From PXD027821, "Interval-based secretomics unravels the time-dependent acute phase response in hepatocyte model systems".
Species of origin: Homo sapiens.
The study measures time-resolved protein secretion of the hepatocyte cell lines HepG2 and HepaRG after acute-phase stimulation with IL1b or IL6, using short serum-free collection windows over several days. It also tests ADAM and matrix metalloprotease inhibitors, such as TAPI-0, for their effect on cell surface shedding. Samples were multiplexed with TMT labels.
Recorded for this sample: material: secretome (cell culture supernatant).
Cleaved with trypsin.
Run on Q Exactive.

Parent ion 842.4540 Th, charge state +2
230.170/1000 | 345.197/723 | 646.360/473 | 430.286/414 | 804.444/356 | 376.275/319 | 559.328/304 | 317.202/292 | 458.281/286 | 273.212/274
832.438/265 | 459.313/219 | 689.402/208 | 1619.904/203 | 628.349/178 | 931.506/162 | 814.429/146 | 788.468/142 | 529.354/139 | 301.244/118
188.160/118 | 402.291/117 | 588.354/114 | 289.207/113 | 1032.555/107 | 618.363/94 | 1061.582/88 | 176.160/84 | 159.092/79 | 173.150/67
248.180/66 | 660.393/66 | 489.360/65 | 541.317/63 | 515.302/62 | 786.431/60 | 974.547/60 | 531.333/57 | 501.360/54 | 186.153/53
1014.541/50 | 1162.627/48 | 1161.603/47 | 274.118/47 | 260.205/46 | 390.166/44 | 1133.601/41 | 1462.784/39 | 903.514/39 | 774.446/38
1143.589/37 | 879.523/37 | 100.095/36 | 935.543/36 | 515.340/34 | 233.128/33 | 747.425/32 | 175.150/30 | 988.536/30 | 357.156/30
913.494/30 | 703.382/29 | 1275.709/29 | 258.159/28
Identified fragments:
* 376.275 = y1
* 345.197 = b1
* 458.281 = b2
* 559.328 = b3
* 646.360 = b4
* 832.438 = b5
* 931.506 = b6
* 1032.555 = b7
* 1161.603 = b8
* 459.313 = y2-CH4SO
* 588.354 = y3-CH4SO
* 689.402 = y4-CH4SO
* 788.468 = y5-CH4SO
* 974.547 = y6-CH4SO
* 1061.582 = y7-CH4SO
* 1162.627 = y8-CH4SO
* 1275.709 = y9-CH4SO
* 541.317 = b3-H2O
* 628.349 = b4-H2O
* 814.429 = b5-H2O
* 913.494 = b6-H2O
* 1014.541 = b7-H2O
* 1143.589 = b8-H2O
* 317.202 = a1
* 430.286 = a2
* 531.333 = a3
* 618.363 = a4
* 804.444 = a5
* 903.514 = a6
* 1133.601 = a8
* 274.118 = internal SW
* 159.092 = Imm-W
* 230.170 = whole tag
Candidate: [TMT6plex]-DLTSWVTEM[Oxidation]K[TMT6plex]
Match probability: 99%
Runners-up: none in contention
Calculated monoisotopic mass: 1682.8955 Da; Mass error: -1.2 ppm; Bonds covered: 9 of 9; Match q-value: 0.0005; Protein's organism: Homo sapiens